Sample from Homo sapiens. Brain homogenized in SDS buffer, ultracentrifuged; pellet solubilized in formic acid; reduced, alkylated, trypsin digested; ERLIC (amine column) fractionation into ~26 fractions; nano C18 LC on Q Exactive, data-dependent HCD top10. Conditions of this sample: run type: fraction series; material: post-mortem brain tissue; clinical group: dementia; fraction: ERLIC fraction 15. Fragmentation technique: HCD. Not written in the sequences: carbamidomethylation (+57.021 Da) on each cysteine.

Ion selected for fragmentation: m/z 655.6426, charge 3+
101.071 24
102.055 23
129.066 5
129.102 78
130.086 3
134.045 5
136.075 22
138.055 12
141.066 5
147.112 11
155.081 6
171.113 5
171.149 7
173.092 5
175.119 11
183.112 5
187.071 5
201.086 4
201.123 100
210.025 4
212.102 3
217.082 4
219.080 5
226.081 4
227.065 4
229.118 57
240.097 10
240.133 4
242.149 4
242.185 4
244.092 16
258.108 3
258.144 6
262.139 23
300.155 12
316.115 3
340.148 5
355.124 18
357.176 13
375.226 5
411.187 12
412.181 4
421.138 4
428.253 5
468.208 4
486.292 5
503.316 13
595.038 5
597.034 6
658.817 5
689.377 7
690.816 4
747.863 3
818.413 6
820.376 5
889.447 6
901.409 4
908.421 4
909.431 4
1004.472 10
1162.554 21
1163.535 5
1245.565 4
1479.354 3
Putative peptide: VEQDLAM(ox)GTDAEGEKIKD [0.99]
Molecular formula: C80H133N21O34S | Calculated monoisotopic mass: 1963.9045 Da | Intensity explained: 60% | Source protein: Syntaxin-binding protein 1 (STXBP1, P61764) | Protein positions: 368-385 | Neutral mass: 1963.906 Da | Order not shown by the fragments: V1-E2, D4-L5, A6-M7, G8-T9, G13-E14
Fragment matches: {"Q immonium": 101.07, "E immonium": 102.06, "y_1": 134.05, "int. AE-CO": 173.09, "int. DA": 187.07, "int. AE": 201.09, "a_2": 201.12, "int. TD": 217.08, "int. AM(ox)": 219.08, "b_2": 229.12, "int. EQ-H2O": 240.10, "int. EK-H2O": 240.13, "int. KI": 242.19, "int. QD": 244.09, "int. EQ": 258.11, "int. EK": 258.14, "y_2": 262.14, "int. DLA": 300.16, "int. DAE": 316.12, "b_3-NH3": 340.15, "b_3": 357.18, "y_3": 375.23, "int. M(ox)GTD": 421.14, "y_4-NH3": 486.29, "y_4": 503.32, "y_13-CH4SO^2": 658.82, "y_6": 689.38, "y_13^2": 690.82, "y_7": 818.41, "y_8": 889.45, "y_9": 1004.47, "y_11": 1162.55}